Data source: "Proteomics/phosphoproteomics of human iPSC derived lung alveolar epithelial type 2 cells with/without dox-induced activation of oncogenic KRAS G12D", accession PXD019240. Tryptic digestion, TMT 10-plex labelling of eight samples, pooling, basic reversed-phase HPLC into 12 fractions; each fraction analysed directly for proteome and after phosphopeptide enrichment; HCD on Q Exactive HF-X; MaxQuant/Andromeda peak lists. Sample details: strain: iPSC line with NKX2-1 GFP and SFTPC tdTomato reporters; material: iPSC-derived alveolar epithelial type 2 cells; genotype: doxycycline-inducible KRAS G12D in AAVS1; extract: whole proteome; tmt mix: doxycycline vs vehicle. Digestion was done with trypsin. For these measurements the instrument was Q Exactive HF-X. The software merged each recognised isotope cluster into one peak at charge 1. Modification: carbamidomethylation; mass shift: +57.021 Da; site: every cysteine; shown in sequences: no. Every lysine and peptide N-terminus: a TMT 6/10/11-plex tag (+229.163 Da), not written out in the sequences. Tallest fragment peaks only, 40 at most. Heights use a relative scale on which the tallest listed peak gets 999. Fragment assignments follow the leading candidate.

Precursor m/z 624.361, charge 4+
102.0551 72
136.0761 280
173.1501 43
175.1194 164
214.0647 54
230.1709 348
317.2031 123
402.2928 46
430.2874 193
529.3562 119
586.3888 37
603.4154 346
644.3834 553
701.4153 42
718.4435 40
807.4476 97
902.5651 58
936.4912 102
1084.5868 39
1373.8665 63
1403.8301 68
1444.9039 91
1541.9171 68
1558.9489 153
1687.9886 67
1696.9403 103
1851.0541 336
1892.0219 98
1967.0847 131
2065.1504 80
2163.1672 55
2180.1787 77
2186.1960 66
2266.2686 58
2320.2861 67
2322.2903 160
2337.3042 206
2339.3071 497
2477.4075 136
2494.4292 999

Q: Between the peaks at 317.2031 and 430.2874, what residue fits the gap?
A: Observed difference: 113.0843. Matching residue: leucine or isoleucine (L/I). Residue mass: 113.0841.

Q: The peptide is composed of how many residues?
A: Number of residues: 16.

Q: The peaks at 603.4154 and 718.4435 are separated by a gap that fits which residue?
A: Measured gap 115.0281 versus residue mass 115.0269: a match to aspartate (D).

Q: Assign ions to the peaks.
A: y1 +R (175.1194); y3 +KA (603.4154); y4 +D (718.4435); y6 +AL (902.5651); y8 +NK (1373.8665); y9 +A (1444.9039); y10 +N (1558.9489); y11 +E (1687.9886); y12 +Y (1851.0541); y14 +VD (2065.1504); b1 +S (317.2031); b2 +L (430.2874); b3 +V (529.3562); b4 +D (644.3834); b5 +Y (807.4476); b6 +E (936.4912); b13 (1892.0219); y3-NH3 (586.3888); y4-NH3 (701.4153); y10-NH3 (1541.9171); a2 (402.2928); p (2494.4292); imm(E) (102.0551); imm(Y) (136.0761); tag ion (230.1709)

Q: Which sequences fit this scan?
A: SLVDYENANKALDKAR, probability 99%